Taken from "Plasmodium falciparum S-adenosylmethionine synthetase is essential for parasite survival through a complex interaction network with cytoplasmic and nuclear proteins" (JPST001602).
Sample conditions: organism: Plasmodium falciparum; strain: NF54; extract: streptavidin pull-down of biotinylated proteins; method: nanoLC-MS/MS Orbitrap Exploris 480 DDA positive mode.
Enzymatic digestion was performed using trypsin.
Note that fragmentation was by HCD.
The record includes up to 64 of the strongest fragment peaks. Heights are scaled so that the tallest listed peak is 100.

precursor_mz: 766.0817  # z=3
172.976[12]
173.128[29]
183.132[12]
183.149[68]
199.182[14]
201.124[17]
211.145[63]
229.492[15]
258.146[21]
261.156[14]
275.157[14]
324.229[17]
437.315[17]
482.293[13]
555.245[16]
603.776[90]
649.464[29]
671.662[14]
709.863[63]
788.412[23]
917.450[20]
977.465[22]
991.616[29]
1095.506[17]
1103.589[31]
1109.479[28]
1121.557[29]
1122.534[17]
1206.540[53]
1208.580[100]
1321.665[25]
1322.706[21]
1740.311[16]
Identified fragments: 183.149: a2, 211.145: b2, 324.229: b3, 437.315: b4, 555.245: y9++, 603.776: y10++, 649.464: b6, 991.616: b9, 1109.479: y9, 1206.540: y10
Sequences that fit:
  IPLIIVLNDVPPTDEYYGHK (confidence 90%)
Modified residues: none
Molecular formula: C108H166N24O31
Monoisotopic mass: 2295.2151 Da
Intensity explained: 42%
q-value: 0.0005
Precursor neutral mass: 2295.223 Da